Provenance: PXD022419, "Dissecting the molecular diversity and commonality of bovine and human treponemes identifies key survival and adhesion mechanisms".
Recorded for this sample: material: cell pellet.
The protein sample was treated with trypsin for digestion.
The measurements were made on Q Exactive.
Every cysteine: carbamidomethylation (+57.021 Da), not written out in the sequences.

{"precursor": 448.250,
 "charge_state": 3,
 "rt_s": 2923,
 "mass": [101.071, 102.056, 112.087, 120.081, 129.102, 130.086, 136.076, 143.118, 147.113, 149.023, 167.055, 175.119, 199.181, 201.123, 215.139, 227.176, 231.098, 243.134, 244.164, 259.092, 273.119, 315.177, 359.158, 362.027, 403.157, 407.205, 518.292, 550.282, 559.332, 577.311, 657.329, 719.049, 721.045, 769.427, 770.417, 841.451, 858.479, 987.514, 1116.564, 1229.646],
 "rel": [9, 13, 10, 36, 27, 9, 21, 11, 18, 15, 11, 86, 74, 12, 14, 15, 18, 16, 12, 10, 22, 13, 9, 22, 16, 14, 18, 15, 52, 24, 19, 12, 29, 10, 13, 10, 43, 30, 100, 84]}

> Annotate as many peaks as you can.
175.119 y1 +R, 559.332 y4 +RLD, 858.479 y7 +ALD, 987.514 y8 +E, 1116.564 y9 +E, 1229.646 y10 +L, 227.176 b2 +IL, 273.119 y2-17, 657.329 y5-17, 769.427 y6-18, 770.417 y6-17, 841.451 y7-17, 518.292 b9-18^2, 199.181 a2, 215.139 internal-LE-28, 231.098 internal-EE-28, 243.134 internal-LE, 259.092 internal-EE, 102.056 E immonium, 112.087 R-17 immonium

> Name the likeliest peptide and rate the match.
ILEEALDRLDR
How sure: 99%

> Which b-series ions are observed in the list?
b2.